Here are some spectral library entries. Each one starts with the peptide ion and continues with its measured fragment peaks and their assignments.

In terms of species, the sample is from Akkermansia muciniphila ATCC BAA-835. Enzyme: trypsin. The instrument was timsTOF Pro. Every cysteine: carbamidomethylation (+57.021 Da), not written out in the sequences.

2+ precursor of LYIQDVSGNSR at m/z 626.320
<peaks>
- 242.149: 3.92 <int IQ>
- 249.159: 33.89 <a2>
- 249.171: 4.07
- 262.151: 6.53 <y2>
- 276.165: 4.07
- 277.154: 39.38 <b2>
- 283.139: 6.59
- 301.165: 3.18
- 334.187: 3.50
- 339.238: 18.79
- 353.187: 3.06
- 354.215: 5.05
- 357.181: 4.09
- 361.182: 5.80
- 367.233: 7.67
- 369.174: 3.40
- 376.193: 3.11 <y3>
- 376.222: 4.36
- 382.205: 10.89
- 390.239: 11.57 <b3>
- 397.175: 4.56
- 405.216: 4.04
- 421.251: 4.49
- 428.247: 3.50
- 431.702: 13.73 <y8++>
- 433.215: 13.11 <y4>
- 437.221: 3.01
- 465.148: 3.35
- 479.733: 3.33 <y9-NH3++>
- 481.272: 3.57
- 482.190: 4.44
- 518.301: 6.95 <b4>
- 520.244: 60.64 <y5>
- 530.225: 3.06
- 535.288: 3.06
- 541.795: 11.57
- 545.739: 3.50
- 546.310: 24.04
- 552.305: 4.68
- 553.288: 3.63
- 557.299: 4.91
- 557.333: 6.56
- 558.221: 9.99
- 569.777: 5.74 <y10++>
- 572.743: 3.80
- 576.311: 6.41
- 595.231: 4.34
- 597.211: 3.31
- 601.330: 26.34
- 602.280: 3.23 <y6-NH3>
- 603.262: 10.33
- 603.828: 3.20
- 603.854: 3.03
- 604.826: 8.70
- 610.811: 3.40
- 619.315: 49.51 <y6>
- 633.324: 15.48 <b5>
- 645.340: 3.72
- 652.366: 4.19
- 657.330: 4.78
- 660.397: 3.95
- 670.390: 5.67
- 673.364: 4.02
- 674.358: 22.39
- 689.283: 5.23
- 702.333: 3.35
- 715.332: 3.82
- 717.332: 3.16
- 732.379: 3.87
- 732.393: 6.71 <b6>
- 734.275: 3.33
- 734.339: 100.00 <y7>
- 758.447: 5.42
- 771.434: 13.66
- 773.369: 16.22
- 788.433: 3.33
- 805.405: 3.08
- 841.448: 3.99
- 844.374: 17.33
- 845.380: 23.62 <y8-NH3>
- 862.395: 93.36 <y8>
- 871.433: 9.17
- 873.381: 3.95
- 873.473: 15.06
- 875.468: 13.22
- 886.452: 24.58
- 887.471: 3.75
- 955.534: 5.65
- 975.481: 64.70 <y9>
- 1004.526: 4.76
- 1041.437: 14.55
- 1138.556: 3.89 <y10>
- 1139.544: 4.07
- 1153.612: 30.86
- 1189.545: 7.17
- 1206.565: 8.48
- 1233.593: 10.92
- 1233.655: 11.46
- 1250.606: 52.39
- 1253.630: 39.67
</peaks>
Probability: 0.99

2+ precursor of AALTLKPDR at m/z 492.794
<peaks>
- 238.085: 1.70
- 256.165: 6.65 <b3>
- 282.214: 1.07
- 290.148: 2.35 <y2>
- 314.172: 3.08
- 339.202: 7.65 <b4-H2O>
- 341.175: 2.53
- 345.170: 1.63
- 357.213: 4.09 <b4>
- 370.171: 5.64 <y3-NH3>
- 387.197: 23.57 <y3>
- 412.749: 1.14 <y7-H2O++>
- 421.743: 1.98
- 427.244: 1.08
- 442.300: 1.93
- 448.271: 2.06 <y8-H2O++>
- 448.774: 3.91
- 452.283: 5.77 <b5-H2O>
- 498.270: 4.53 <y4-NH3>
- 515.293: 33.03 <y4>
- 628.349: 1.03
- 628.376: 43.33 <y5>
- 668.377: 1.01
- 711.400: 1.51
- 712.393: 1.14 <y6-NH3>
- 713.405: 1.64
- 729.422: 56.54 <y6>
- 810.476: 1.70 <b8>
- 824.489: 1.08 <y7-H2O>
- 825.499: 1.16
- 828.485: 1.40
- 842.507: 30.30 <y7>
- 913.547: 13.90 <y8>
- 966.568: 12.25
- 984.516: 1.41
- 984.582: 100.00 <p>
</peaks>
Probability: 0.99